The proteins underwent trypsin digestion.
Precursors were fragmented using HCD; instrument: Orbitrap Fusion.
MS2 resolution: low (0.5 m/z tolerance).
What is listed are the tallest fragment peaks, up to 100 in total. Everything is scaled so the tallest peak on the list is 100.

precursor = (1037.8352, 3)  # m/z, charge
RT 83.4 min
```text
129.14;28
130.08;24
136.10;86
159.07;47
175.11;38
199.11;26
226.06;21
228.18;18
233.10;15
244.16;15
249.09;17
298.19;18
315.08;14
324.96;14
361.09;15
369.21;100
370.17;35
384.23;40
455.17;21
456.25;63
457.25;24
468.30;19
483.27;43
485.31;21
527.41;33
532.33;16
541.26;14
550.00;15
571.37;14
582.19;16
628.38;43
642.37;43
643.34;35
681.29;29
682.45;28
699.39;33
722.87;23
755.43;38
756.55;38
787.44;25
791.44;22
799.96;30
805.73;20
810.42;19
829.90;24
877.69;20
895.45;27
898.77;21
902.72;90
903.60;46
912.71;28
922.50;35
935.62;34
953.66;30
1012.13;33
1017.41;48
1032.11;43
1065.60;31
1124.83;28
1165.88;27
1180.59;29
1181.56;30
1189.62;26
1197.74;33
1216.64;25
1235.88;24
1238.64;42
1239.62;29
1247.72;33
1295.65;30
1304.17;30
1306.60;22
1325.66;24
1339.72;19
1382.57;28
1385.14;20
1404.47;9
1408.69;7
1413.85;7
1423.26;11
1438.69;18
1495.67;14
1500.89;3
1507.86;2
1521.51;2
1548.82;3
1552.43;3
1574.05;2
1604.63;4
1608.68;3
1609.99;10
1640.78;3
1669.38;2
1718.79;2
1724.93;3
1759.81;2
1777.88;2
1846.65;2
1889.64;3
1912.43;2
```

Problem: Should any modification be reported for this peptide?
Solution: No, there is none to report.

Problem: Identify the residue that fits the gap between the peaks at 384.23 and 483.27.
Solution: The step is 99.04; valine (V) has residue mass 99.07 and matches it.

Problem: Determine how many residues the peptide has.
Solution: 28 residues.

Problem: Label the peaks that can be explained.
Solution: y1 +R (175.11) | y3 +PP (369.21) | y4 +S (456.25) | y5 +A (527.41) | y6 +D (642.37) | y7 +I (755.43) | y9 +YF (1065.60) | y10 +D (1180.59) | y13 +NSN (1495.67) | y14 +L (1608.68) | b2 +VV (199.11) | b4 +AN (384.23) | b5 +V (483.27) | b7 +SE (699.39) | b22²⁺ (1235.88) | y16-NH3 (1777.88) | b7-H2O (681.29) | b15-H2O²⁺ (799.96) | y23-NH3²⁺ or y23-H2O²⁺ (1306.60) | parent-H2O³⁺ (1032.11) | Imm-Y (136.10) | y3 M+1 (370.17) | y4 M+1 (457.25)

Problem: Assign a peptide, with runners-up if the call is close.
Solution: VVANVSEPETQYSVLNSNDYFIDASPPR
Certainty: 98%
Alternatives: none in contention

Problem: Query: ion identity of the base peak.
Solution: The signal at m/z 369.21 is annotated y3: the last 3 residues (PPR), charge 1+.

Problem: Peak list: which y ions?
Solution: y1, y3, y4, y5, y6, y7, y9, y10, y13 and y14.